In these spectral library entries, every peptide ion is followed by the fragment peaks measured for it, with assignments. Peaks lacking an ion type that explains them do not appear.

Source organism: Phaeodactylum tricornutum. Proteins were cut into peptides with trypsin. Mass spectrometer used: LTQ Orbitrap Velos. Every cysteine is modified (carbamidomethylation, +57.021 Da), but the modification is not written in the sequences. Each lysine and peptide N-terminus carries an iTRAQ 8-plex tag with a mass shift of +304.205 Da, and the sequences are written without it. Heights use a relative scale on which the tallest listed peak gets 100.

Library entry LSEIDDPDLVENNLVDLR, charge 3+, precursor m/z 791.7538
102.055; 6 = immonium E | 175.119; 23 = y1 | 185.093; 5 = int DP-CO | 201.123; 6 = int ID-CO | 213.087; 48 = int DP
229.118; 10 = int ID | 288.203; 67 = y2 | 305.210; 13 = intact tag | 326.171; 15 = int PDL | 328.114; 12 = int DDP
344.142; 5 = int IDD | 403.229; 21 = y3 | 418.295; 32 = b1 | 502.299; 23 = y4 | 505.326; 12 = b2
615.382; 11 = y5 | 634.369; 40 = b3 | 729.423; 20 = y6 | 747.453; 17 = b4 | 843.467; 42 = y7
862.476; 23 = b5 | 954.493; 8 = y8-H2O | 955.485; 19 = y8-NH3 | 959.499; 6 = b6-H2O | 972.509; 90 = y8
977.508; 100 = b6 | 1071.579; 47 = y9 | 1184.656; 8 = y10 | 1189.588; 95 = b8 | 1299.683; 8 = y11
1302.668; 25 = b9 | 1396.733; 8 = y12 | 1401.749; 9 = b10
Chance of being right: 0.99

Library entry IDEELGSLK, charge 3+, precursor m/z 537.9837
102.055; 21 = immonium E | 171.113; 3 = int LG | 173.128; 8 = int SL-CO | 201.123; 3 = int SL | 245.077; 6 = int DE
259.093; 5 = int EE | 282.703; 6 = y2^2+ | 305.210; 20 = intact tag | 345.724; 6 = y4-H2O^2+ | 356.108; 3 = int DEE-H2O
374.120; 3 = int DEE | 390.301; 3 = a1 | 418.293; 36 = b1 | 451.315; 89 = y1 | 533.321; 32 = b2
564.399; 21 = y2 | 634.368; 4 = a3 | 651.432; 15 = y3 | 662.363; 40 = b3 | 690.441; 10 = y4-H2O
708.452; 39 = y4 | 763.410; 13 = a4 | 773.389; 4 = b4-H2O | 791.405; 100 = b4 | 821.536; 5 = y5
904.489; 11 = b5 | 961.512; 10 = b6 | 1030.535; 15 = b7-H2O | 1048.542; 7 = b7
Chance of being right: 0.99

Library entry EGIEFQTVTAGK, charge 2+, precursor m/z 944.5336
300.154; 10 = int GIE | 305.209; 32 = intact tag | 406.259; 13 = a1 | 434.252; 100 = b1 | 451.318; 27 = y1
491.274; 78 = b2 | 508.336; 42 = y2 | 576.363; 36 = a3 | 579.374; 29 = y3 | 604.357; 53 = b3
680.420; 40 = y4 | 705.404; 16 = a4 | 733.400; 93 = b4 | 779.492; 12 = y5 | 980.532; 11 = a6
1008.522; 39 = b6 | 1091.563; 25 = b7-H2O | 1109.574; 17 = b7 | 1291.688; 10 = b9-H2O
Chance of being right: 0.99

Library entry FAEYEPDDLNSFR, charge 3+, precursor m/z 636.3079
102.055; 32 = immonium E | 136.076; 93 = immonium Y | 158.091; 2 = y1-NH3 | 175.119; 13 = y1 | 185.092; 5 = int PD-CO
201.087; 4 = int AE | 213.087; 7 = int PD | 265.118; 5 = int EY-CO | 275.102; 2 = int EY-H2O | 293.114; 10 = int EY
322.187; 4 = y2 | 328.113; 14 = int PDD | 391.207; 2 = y3-H2O | 409.219; 7 = y3 | 424.283; 7 = a1
452.279; 37 = b1 | 473.226; 2 = y8-H2O^2+ | 482.231; 23 = y8^2+ | 495.321; 4 = a2 | 506.234; 4 = y4-NH3
523.313; 36 = b2 | 624.363; 10 = a3 | 652.357; 100 = b3 | 751.374; 28 = y6 | 787.426; 9 = a4
815.421; 33 = b4 | 866.401; 30 = y7 | 916.472; 5 = a5 | 944.463; 22 = b5 | 963.452; 86 = y8
1074.487; 6 = y9-H2O | 1092.497; 5 = y9 | 1255.560; 2 = y10
Chance of being right: 0.99